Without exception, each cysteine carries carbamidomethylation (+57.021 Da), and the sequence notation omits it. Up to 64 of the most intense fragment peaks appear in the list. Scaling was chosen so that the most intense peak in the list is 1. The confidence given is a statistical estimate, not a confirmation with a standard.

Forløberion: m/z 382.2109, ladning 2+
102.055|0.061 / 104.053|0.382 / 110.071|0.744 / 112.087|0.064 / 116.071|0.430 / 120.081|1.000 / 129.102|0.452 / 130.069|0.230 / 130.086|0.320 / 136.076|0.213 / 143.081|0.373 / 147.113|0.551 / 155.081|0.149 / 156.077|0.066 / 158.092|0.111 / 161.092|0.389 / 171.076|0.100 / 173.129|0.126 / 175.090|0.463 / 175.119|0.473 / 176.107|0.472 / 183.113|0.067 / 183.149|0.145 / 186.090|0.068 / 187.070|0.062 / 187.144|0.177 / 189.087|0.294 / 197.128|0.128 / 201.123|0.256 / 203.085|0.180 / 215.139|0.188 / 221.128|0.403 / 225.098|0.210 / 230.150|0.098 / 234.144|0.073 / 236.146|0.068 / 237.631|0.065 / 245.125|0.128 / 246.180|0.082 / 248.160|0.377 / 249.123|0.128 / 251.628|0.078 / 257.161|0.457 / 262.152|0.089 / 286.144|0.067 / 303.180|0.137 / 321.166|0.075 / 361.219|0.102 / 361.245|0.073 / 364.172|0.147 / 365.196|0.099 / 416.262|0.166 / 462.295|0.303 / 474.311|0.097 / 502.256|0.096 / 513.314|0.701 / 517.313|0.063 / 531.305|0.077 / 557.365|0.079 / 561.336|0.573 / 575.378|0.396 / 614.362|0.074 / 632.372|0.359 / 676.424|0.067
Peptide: MASLVSR
Probability: 0.98
PTMs: none
Molecular formula: C31H58N10O10S
Intensity explained: 20%
Observed mass: 762.407 Da
Termini: one end was not made by the enzyme
Ion assignments: 175.12: y1 | 262.15: y2 | 361.22: y3 | 561.34: y5 | 632.37: y6 | 203.09: b2 | 158.09: y1-17 | 245.13: y2-17 | 614.36: y6-18 | 175.09: a2 | 104.05: immonium M | 112.09: immonium R-17

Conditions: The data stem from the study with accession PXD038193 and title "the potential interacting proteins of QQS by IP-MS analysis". The sample was taken from Arabidopsis thaliana. Sample details: material: anthers; time: flower stage 12-15; genotype: wild type; extract: anti-FLAG immunoprecipitation. Peptides were generated by digestion with trypsin. The mass spectrometer used was LTQ, with HCD as the fragmentation method.